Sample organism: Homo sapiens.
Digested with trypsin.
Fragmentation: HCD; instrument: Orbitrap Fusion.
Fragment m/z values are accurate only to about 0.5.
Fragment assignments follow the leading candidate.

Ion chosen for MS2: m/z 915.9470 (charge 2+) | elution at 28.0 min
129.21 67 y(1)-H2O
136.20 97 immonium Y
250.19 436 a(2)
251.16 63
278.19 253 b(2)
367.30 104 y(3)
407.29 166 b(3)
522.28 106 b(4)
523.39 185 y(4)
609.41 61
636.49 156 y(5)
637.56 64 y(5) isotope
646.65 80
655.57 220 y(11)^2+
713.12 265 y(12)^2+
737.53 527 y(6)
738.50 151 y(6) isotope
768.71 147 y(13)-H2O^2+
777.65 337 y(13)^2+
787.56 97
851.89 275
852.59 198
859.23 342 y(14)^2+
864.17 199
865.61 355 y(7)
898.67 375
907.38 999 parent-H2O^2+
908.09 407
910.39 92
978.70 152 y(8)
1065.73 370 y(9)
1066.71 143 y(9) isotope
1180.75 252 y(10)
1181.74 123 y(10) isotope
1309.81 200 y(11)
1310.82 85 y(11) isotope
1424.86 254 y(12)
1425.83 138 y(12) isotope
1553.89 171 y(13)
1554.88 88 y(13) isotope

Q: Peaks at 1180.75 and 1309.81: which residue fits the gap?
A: The gap comes to 129.06. The residue that fits is glutamate (E), residue mass 129.04.

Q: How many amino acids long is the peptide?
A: It has 15 residues.

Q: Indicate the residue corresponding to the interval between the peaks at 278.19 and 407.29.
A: Here the gap is 129.10, a match for glutamate (E) with its residue mass of 129.04.

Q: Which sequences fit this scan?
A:
1. NYEDEDSLKTLRYGK [0.99]

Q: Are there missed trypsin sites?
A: The chain stayed uncut after K9 and R12, which makes 2.

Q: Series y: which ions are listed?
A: y3, y4, y5, y6, y7, y8, y9, y10, y11, y12, y13 and y14.

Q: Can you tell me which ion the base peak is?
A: The peak at m/z 907.38 is assigned to parent-H2O^2+, which represents the whole peptide after loss of water.

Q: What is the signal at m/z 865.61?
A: mz=865.61; ion=y(7); description=the last 7 residues (KTLRYGK), charge 1+